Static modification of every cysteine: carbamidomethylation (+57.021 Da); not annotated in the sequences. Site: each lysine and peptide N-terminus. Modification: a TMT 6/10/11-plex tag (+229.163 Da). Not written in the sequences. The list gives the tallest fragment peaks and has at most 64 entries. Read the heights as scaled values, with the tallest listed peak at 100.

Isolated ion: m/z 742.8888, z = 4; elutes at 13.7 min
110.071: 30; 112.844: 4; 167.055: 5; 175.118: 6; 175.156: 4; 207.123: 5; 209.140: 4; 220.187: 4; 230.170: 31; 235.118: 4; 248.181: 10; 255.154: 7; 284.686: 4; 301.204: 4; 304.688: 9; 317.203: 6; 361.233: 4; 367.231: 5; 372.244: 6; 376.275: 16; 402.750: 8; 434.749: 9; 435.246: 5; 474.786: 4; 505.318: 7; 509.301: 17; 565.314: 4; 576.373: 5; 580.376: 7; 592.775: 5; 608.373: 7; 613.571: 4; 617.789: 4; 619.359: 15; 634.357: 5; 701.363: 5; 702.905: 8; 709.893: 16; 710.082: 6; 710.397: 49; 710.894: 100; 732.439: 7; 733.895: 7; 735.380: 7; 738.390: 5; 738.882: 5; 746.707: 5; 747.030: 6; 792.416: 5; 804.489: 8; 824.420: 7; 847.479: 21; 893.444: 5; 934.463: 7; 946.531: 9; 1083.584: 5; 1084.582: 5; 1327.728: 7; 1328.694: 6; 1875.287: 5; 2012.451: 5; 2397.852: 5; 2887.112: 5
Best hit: AAHVLM[+15.9949]PHESTVEHTHVDINEK, probability 99%
Molecular formula: C123[13C]8H208N34[15N]2O40S; Theoretical neutral mass: 2967.5278 Da; Precursor mass error: -0.6 ppm; Explained intensity: 41%; Bond coverage: 14 of 21; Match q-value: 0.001
Annotation:
  110.071 H immonium
  230.170 intact tag
  255.154 b3^2
  301.204 b1
  304.688 b4^2
  361.233 b5^2
  372.244 b2
  376.275 y1
  434.749 b6^2
  505.318 y2
  509.301 b3
  580.376 a4
  608.373 b4
  619.359 y3
  701.363 b11-18^2
  732.439 y4
  738.390 prec-18^4
  804.489 b6-64
  824.420 b13^2
  847.479 y5
  934.463 b15-18^2
  946.531 y6
  1083.584 y7
  1084.582 b8-18

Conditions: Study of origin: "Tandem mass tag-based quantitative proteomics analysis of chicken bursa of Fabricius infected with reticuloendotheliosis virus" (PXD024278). Material from Gallus gallus was analysed. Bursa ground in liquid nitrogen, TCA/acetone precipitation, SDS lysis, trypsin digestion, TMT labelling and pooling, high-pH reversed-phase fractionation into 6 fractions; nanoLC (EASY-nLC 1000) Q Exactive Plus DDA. Recorded for this sample: strain: specific-pathogen-free chicken; material: bursa of Fabricius; fraction: 8. Peptides were produced with trypsin as the protease. For these measurements the instrument was Q Exactive Plus and fragmentation was done by HCD.